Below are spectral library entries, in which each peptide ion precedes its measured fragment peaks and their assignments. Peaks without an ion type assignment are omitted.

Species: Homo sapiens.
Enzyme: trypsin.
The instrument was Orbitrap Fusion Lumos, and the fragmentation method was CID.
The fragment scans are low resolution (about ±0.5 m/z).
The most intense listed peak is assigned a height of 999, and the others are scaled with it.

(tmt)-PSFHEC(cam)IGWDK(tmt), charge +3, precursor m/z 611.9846
376.30 262 y1
377.21 31 y1 isotope
414.28 268 b2 or b5²⁺
491.39 523 y2
492.32 39 y2 isotope
494.32 781 b6²⁺
550.88 460 b7²⁺
561.40 74 b3
579.41 711 b8²⁺
606.11 92 parent-H2O³⁺
637.35 41 y8²⁺
672.53 204 b9²⁺
677.46 285 y3
678.44 33 y3 isotope
698.48 201 b4
729.90 259 b10²⁺
734.49 999 y4
827.45 94 b5
830.56 32 y5-NH3
847.59 208 y5
1007.57 78 y6
Confidence: 99%

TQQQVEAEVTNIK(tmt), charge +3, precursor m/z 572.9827
352.98 78 y4²⁺
376.30 999 y1
377.27 248 y1 isotope
402.44 98 y5²⁺
458.00 227 b8²⁺ or y6-H2O²⁺
471.40 84 y2-H2O
489.41 290 y2
502.48 112 y7²⁺
507.60 529 b9²⁺
585.35 93 b5
586.39 159 y3-NH3
587.39 74 y3-NH3 isotope
603.47 167 y3
604.48 85 y3 isotope
615.01 80 b11²⁺
687.46 133 y4-NH3
704.53 104 y4
714.39 90 b6
744.74 89 y11²⁺
914.49 91 b8
Confidence: 99%

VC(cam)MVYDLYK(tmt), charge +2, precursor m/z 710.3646
260.14 125 b2
376.35 627 y1
391.18 289 b3
462.30 105 a4
490.28 283 b4
539.40 999 y2
580.85 38 y7²⁺
625.36 55 a5
652.47 267 y3
660.88 56 y8²⁺
701.48 100 parent-H2O²⁺
750.38 63 b6-H2O
767.55 513 y4
768.39 170 b6
853.45 63 a7
863.47 70 b7-H2O
881.50 534 b7
882.59 27 b7 isotope
912.51 24 y5-H2O
930.68 964 y5
1016.55 31 a8
1026.50 61 b8-H2O
1027.49 23 b8-H2O isotope
1029.65 275 y6
1044.54 471 b8
1045.52 34 b8 isotope
1160.73 304 y7
Confidence: 99%